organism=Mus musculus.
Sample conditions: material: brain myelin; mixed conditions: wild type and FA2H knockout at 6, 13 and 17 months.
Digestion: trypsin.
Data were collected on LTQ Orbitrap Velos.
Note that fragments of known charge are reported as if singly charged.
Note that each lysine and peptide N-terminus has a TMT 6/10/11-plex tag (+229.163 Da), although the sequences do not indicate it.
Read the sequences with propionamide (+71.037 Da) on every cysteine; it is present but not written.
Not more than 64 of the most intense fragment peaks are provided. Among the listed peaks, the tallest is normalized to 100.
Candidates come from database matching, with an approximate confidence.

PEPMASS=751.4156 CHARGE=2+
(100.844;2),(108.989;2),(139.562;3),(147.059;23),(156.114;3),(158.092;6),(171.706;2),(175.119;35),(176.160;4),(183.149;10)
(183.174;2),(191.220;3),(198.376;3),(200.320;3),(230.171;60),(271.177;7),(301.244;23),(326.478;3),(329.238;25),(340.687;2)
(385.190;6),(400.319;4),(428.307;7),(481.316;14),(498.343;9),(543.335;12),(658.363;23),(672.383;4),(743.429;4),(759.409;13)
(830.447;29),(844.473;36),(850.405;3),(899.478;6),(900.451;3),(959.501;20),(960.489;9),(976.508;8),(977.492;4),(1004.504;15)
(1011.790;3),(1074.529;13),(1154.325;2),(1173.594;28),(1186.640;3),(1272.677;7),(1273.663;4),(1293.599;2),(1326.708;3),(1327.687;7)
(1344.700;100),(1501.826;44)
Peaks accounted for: 158.092 y1-NH3, 175.119 y1, 230.171 tag ion, 271.177 y2-NH3, 301.244 a1, 329.238 b1, 385.190 int CPL, 400.319 a2, 428.307 b2, 481.316 y4-NH3, 498.343 y4, 543.335 b3, 658.363 b4, 672.383 y5, 743.429 y6, 759.409 b5, 830.447 b6, 844.473 y7, 959.501 y8, 1004.504 b7, 1074.529 y9, 1173.594 y10, 1501.826 precursor
Sequence: VVDDTACPLLR
Assignment confidence: 99%
Alternatives: none found
PTMs: only the fixed ones; Elemental formula: C62[13C]4H113N16[15N]O20S; Calculated monoisotopic mass: 1500.8173 Da; Error: -0.4 ppm; Matched intensity: 66%; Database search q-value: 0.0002; From protein: Choline transporter-like protein 2 (Slc44a2, Q8BY89); Position in protein: 395-405; Species: Mus musculus